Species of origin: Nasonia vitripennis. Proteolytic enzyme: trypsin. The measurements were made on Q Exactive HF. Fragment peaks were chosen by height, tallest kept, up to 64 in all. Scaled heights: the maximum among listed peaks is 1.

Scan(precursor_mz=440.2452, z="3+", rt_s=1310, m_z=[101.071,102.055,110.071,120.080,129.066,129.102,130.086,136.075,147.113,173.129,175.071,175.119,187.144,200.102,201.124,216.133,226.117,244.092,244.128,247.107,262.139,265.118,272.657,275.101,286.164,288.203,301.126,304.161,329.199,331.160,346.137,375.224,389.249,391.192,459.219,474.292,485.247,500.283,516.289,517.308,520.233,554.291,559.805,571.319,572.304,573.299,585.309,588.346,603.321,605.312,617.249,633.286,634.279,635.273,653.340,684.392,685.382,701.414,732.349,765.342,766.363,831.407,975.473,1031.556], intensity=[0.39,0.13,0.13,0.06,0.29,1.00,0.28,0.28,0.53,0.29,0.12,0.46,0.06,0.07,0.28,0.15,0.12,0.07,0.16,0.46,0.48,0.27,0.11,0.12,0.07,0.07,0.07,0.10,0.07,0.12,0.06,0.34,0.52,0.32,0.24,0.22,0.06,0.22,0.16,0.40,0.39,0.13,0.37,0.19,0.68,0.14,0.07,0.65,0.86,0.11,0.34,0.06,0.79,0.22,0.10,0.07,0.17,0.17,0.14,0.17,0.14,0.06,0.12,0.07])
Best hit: ISSSDKQVVLDK
Assignment confidence: 0.99
Next best: nothing close
Molecular formula: C56H99N15O21; Error: -0.2 ppm; Protein: Heat shock 70 kDa protein cognate 4 (100114493, A0A7M6UWG2); Species: Nasonia vitripennis; Measured neutral mass: 1317.714 Da
What each peak is:
101.07 imm(Q)
129.10 y1-H2O+
130.09 y1-NH3+
147.11 y1+
173.13 a2+
201.12 b2+
244.13 y2-H2O+
262.14 y2+
331.16 internal SDK
375.22 y3+
459.22 internal SDKQ
474.29 y4+
516.29 y9++
559.81 y10++
603.32 y11++
684.39 y6-NH3+
701.41 y6+